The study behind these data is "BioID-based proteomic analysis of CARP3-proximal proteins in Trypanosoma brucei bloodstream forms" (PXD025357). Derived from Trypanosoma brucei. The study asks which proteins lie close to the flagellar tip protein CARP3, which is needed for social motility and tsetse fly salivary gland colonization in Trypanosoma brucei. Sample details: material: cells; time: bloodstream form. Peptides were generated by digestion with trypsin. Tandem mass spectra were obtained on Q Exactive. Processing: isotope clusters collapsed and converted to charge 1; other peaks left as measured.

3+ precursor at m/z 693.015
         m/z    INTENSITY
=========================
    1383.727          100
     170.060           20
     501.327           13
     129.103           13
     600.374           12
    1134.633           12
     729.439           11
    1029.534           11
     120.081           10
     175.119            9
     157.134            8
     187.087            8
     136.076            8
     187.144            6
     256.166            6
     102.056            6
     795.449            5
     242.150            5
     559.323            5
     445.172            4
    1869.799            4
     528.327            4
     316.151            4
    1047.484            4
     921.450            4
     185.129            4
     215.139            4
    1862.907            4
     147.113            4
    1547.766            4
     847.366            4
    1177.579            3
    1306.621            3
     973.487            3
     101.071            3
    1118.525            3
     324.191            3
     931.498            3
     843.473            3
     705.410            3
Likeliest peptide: LTTDVLQEGFEEDPEVKK 0.90
Elemental formula: C91H145N21O34
Monoisotopic mass: 2076.0263 Da
Share of listed intensity explained: 22%
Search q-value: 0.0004
Measured neutral mass: 2076.023 Da
Order taken from the database: L1-T2, T3-V5, L6-Q7, G9-F10, E11-D13, P14-K17
Labelled peaks: y_1-H2O = 129.103; y_5 = 600.374; imm. F = 120.081; a_2 = 187.144; imm. E = 102.056; b_2 = 215.139; y_16 = 1862.907; y_1 = 147.113; y_13 = 1547.766; y_10 = 1177.579; y_11 = 1306.621; y_8 = 973.487; imm. Q = 101.071